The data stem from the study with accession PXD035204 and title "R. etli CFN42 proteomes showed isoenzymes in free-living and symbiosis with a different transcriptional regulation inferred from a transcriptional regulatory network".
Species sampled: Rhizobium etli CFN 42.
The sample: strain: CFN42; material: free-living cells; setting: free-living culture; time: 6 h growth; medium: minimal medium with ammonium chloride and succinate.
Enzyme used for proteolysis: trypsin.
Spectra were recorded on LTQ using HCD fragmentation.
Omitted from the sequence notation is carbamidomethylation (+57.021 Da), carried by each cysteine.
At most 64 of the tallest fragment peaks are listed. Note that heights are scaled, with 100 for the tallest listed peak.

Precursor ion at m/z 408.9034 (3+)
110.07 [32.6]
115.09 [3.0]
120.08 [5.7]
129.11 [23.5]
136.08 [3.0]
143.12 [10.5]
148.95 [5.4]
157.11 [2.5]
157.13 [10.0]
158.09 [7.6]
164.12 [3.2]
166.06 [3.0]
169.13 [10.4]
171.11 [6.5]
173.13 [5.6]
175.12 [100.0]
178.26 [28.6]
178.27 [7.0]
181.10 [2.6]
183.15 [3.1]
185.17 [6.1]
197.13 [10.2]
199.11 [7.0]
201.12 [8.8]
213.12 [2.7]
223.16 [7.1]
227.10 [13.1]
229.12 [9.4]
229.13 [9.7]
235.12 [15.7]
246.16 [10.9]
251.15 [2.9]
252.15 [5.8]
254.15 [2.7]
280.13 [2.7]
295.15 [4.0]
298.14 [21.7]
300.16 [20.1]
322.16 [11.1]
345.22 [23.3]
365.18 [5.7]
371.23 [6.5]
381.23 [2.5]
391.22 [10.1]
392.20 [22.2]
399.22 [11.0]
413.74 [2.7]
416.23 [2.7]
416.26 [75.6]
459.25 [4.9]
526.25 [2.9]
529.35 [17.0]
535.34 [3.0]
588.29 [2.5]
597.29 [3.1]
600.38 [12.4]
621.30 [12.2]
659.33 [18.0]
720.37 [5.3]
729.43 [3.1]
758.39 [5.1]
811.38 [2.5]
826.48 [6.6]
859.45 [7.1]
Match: LDAVPEAIAVAR
Probability correct: 99%
PTMs: none; Formula: C54H93N15O17; Explained intensity: 57%; Precursor neutral mass: 1223.688 Da; Residues whose order the peaks leave open: L1-D2
What each peak is:
143.12	internal AV-CO
157.11	y1-H2O+
158.09	y1-NH3+
169.13	internal VP-CO
171.11	internal AV
175.12	y1+
197.13	internal VP
199.11	internal PE-CO
201.12	a2+
227.10	internal PE
229.12	b2+
229.13	y2-NH3+
246.16	y2+
280.13	internal PEA-H2O
298.14	internal PEA
300.16	b3+
345.22	y3+
371.23	a4+
399.22	b4+
413.74	y8++
416.26	y4+
529.35	y5+
600.38	y6+
729.43	y7+
826.48	y8+